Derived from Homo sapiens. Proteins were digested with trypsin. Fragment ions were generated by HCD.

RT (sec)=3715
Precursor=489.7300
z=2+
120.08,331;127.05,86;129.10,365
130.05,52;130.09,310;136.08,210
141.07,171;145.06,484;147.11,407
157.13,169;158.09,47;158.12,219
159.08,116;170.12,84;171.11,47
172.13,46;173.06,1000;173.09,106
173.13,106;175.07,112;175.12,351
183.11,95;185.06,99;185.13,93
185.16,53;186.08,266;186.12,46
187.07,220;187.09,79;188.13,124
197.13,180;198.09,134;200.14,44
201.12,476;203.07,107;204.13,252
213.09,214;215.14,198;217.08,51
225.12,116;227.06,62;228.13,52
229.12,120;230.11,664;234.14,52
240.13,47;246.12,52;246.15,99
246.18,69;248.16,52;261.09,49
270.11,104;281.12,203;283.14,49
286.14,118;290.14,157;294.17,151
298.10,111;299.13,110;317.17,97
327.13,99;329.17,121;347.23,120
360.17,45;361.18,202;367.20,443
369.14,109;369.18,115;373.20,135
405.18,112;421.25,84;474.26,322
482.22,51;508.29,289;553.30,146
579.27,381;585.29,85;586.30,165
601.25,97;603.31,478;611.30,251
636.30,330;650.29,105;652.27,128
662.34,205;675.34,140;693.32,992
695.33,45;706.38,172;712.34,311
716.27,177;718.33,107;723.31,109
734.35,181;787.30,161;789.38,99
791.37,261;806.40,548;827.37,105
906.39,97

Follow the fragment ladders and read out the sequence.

The precursor ion (m/z 489.7300, charge 2+) has a neutral mass of 977.445 Da.

From the C-terminus, the y series, with water plus one proton (19.018) as its origin:
y1 147.11: +128.09 = K
y2 204.13: +57.02 = G
y3 367.20: +163.07 = Y
y4 482.22: +115.02 = D
y5 579.27: +97.05 = P
y6 636.30: +57.03 = G
y7 693.32: +57.02 = G
y8 806.40: +113.08 = L/I
MH+ - last y ion: 172.05 = a gap (could be D + G, in either order)

Reading from the N-terminal end, the b series starts at a proton (1.007):
b? 173.06: +172.05 = a gap (could be D + G, in either order)
b? 286.14: +113.08 = L/I

What the steps support is [172.05 Da]LGGPDYGK; they leave the rest open. Each L may be isoleucine.

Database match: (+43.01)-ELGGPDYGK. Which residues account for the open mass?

172.05 Da is (+43.01)-E, whose residues add up to 172.048.
Peptide mass: 977.445 Da (calculated).

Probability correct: 99%
Marked peaks:
- y1-H2O, 129.10
- y1-NH3, 130.09
- Y immonium, 136.08
- a1, 145.06
- y1, 147.11
- b1, 173.06
- y2-H2O, 186.12
- y2, 204.13
- internal LGG, 228.13
- internal GPD, 270.11
- b2, 286.14
- y5^2, 290.14
- internal GGPD, 327.13
- y3, 367.20
- y4, 482.22
- y5, 579.27
- y6, 636.30
- y7, 693.32
- y8-NH3, 789.38
- y8, 806.40